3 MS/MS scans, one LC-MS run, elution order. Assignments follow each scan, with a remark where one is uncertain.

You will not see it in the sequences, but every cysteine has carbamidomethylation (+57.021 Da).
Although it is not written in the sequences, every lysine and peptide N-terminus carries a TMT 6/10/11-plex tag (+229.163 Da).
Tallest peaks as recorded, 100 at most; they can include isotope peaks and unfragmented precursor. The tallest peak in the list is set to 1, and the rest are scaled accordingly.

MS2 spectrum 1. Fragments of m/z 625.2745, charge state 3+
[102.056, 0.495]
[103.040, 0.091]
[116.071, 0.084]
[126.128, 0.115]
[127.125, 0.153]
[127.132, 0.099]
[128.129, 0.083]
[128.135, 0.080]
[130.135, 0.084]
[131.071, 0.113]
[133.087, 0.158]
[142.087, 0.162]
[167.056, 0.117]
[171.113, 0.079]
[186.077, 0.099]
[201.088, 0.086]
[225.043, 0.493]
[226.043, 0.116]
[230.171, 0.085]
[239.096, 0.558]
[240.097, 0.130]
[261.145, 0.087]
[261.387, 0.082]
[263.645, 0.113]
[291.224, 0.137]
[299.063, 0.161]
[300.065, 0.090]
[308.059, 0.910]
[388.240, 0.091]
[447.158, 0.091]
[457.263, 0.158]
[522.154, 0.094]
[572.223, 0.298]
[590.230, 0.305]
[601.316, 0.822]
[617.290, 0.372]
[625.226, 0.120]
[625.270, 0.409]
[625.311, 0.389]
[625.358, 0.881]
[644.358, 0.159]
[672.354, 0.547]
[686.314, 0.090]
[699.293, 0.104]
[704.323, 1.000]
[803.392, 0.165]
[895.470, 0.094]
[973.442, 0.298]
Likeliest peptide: SAS(ph)SGAEGDVSSEREP, probability 0.75; alternatively SASS(ph)GAEGDVSSEREP, probability 0.20
The fragments leave the site open.
Peak identities, taking the likeliest candidate: 704.323 -> y6, 601.316 -> b5-H3PO4, 672.354 -> b6-H3PO4, 102.056 -> imm. E, 625.270 -> prec+++, 617.290 -> y5, 973.442 -> b9-H3PO4, 803.392 -> y7, 457.263 -> b3-H3PO4, 127.125 -> tag reporter, 126.128 -> tag reporter, 699.293 -> b5, 127.132 -> tag reporter, 388.240 -> b2, 686.314 -> y6-H2O, 201.088 -> internal AE, 230.171 -> whole tag, 116.071 -> y1, 130.135 -> tag reporter, 128.129 -> tag reporter, 128.135 -> tag reporter

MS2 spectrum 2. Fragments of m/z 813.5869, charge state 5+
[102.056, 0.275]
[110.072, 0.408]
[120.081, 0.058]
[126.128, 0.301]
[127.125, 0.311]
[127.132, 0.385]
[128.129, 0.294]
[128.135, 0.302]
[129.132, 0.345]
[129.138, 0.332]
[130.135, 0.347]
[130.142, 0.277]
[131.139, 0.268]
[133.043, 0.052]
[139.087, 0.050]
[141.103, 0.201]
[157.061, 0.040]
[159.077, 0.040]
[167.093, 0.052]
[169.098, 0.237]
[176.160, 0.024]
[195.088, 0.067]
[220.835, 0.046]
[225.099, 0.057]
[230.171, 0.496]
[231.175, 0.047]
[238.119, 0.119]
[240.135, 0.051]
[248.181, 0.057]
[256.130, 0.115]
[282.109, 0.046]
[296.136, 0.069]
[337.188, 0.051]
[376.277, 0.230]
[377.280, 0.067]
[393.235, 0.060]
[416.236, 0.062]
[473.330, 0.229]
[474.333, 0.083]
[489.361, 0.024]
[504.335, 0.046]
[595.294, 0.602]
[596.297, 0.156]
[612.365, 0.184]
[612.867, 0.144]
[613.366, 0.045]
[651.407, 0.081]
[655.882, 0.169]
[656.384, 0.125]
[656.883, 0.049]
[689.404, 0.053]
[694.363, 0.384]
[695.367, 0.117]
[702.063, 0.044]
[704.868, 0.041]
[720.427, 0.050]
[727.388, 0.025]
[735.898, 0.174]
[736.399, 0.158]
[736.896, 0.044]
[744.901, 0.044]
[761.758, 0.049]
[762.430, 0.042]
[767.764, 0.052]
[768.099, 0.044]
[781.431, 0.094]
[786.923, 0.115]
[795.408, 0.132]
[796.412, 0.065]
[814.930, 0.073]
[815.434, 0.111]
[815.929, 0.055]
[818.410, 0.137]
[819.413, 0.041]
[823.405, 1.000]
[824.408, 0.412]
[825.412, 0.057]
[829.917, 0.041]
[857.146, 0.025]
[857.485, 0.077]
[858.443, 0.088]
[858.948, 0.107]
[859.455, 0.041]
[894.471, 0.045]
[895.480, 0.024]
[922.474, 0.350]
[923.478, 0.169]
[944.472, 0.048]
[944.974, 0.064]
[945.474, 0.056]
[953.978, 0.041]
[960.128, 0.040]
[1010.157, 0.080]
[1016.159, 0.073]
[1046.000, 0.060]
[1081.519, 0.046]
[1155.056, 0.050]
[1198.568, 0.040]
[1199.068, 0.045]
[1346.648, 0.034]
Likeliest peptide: YSDVEVPASVTGHSFASDGDSGTCSPLRHS(ph)FQK, probability 0.98
PTMs: phosphorylation on S30
Peak identities: 823.405 -> b5, 595.294 -> b3, 230.171 -> whole tag, 824.408 -> b5 iso1, 110.072 -> imm. H, 127.132 -> tag reporter, 694.363 -> b4, 922.474 -> b6, 130.135 -> tag reporter, 129.132 -> tag reporter, 129.138 -> tag reporter, 127.125 -> tag reporter, 128.135 -> tag reporter, 126.128 -> tag reporter, 128.129 -> tag reporter, 130.142 -> tag reporter, 102.056 -> imm. E, 131.139 -> tag reporter, 169.098 -> internal PA, 376.277 -> y1, 141.103 -> internal PA-CO, 612.365 -> y8-H3PO4++, 735.898 -> y10-H3PO4++, 923.478 -> b6 iso1, 655.882 -> y9-H3PO4++, 736.399 -> y10-H3PO4++ iso1, 596.297 -> b3 iso1, 612.867 -> y8-H3PO4++ iso1, 818.410 -> y4, 795.408 -> a5, 656.384 -> y9-H3PO4++ iso1, 238.119 -> internal PAS-H2O, 695.367 -> b4 iso1, 256.130 -> internal PAS, 858.948 -> y13-H3PO4++ iso1, 858.443 -> y13-H3PO4++, 651.407 -> y3, 857.485 -> y5-H3PO4, 296.136 -> internal TGH, 377.280 -> y1 iso1, 195.088 -> internal GH, 796.412 -> a5 iso1, 944.974 -> y15-H3PO4++ iso1, 393.235 -> b1, 120.081 -> imm. F, 825.412 -> b5 iso2, 225.099 -> internal HS, 945.474 -> y15-H3PO4++ iso2, 167.093 -> internal GH-CO, 133.043 -> imm. C(cam), 720.427 -> y4-H3PO4, 656.883 -> y9-H3PO4++ iso2, 944.472 -> y15-H3PO4++, 231.175 -> whole tag iso1, 504.335 -> y2, 613.366 -> y8-H3PO4++ iso2, 736.896 -> y10-H3PO4++ iso2, 859.455 -> y13-H3PO4++ iso2, 829.917 -> b14++, 819.413 -> y4 iso1, 704.868 -> y9++, 159.077 -> internal AS

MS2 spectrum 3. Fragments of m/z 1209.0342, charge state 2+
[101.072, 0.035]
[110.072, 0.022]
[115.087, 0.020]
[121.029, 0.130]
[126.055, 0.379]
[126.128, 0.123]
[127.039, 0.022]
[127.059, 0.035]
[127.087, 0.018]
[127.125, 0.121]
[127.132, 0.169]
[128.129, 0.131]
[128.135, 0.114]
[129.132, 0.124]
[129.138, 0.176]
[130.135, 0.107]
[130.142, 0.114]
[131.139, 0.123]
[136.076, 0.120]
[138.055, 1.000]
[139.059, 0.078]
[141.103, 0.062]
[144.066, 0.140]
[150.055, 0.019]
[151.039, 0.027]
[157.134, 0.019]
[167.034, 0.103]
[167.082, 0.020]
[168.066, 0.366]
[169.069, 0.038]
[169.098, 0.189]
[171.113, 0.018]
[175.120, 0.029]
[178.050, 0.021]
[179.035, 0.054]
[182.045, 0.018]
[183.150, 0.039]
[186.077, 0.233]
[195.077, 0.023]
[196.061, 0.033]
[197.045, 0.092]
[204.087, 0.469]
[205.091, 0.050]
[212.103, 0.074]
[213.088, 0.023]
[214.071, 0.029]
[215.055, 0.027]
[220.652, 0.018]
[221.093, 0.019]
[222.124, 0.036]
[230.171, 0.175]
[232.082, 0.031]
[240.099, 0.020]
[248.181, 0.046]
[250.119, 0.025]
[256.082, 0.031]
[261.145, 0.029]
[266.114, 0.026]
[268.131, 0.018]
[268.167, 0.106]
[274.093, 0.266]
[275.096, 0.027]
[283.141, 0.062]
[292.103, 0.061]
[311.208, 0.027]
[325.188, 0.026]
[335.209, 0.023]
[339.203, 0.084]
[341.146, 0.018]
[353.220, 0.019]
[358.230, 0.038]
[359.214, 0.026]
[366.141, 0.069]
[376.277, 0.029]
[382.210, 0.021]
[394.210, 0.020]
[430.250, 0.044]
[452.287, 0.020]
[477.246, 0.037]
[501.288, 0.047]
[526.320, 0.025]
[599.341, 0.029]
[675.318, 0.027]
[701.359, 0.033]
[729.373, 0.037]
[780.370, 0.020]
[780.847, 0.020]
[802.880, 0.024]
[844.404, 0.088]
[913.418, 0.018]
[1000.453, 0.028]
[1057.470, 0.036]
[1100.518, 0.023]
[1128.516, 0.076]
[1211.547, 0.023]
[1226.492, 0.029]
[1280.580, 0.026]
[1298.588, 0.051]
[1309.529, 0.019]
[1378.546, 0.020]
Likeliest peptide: EAAGGNDS(ph)SGATS(ph)PINPAVALE, probability 0.50; alternatively EAAGGNDSS(ph)GATS(ph)PINPAVALE, probability 0.25; alternatively EAAGGNDS(ph)SGAT(ph)SPINPAVALE, probability 0.05
The fragments leave the site open.
Peak identities, taking the likeliest candidate: 129.138 -> tag reporter, 230.171 -> whole tag, 127.132 -> tag reporter, 128.129 -> tag reporter, 129.132 -> tag reporter, 126.128 -> tag reporter, 131.139 -> tag reporter, 127.125 -> tag reporter, 130.142 -> tag reporter, 128.135 -> tag reporter, 130.135 -> tag reporter, 844.404 -> b7, 1128.516 -> b11-H3PO4, 501.288 -> b3, 430.250 -> b2, 729.373 -> b6, 1057.470 -> b10-H3PO4, 1226.492 -> b11, 261.145 -> y2, 599.341 -> y6, 1000.453 -> b9-H3PO4, 359.214 -> b1, 1309.529 -> b12-H2O, 913.418 -> b8-H3PO4

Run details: In terms of species, the sample is from Mus musculus. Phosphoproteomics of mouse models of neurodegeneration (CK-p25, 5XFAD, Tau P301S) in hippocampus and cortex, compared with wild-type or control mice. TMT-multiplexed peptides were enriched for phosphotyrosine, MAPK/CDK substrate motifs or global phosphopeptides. Sample conditions: method: TMT labelled, phosphopeptide enrichment, LC-MS/MS. enzyme=trypsin. Method used for fragmentation: HCD.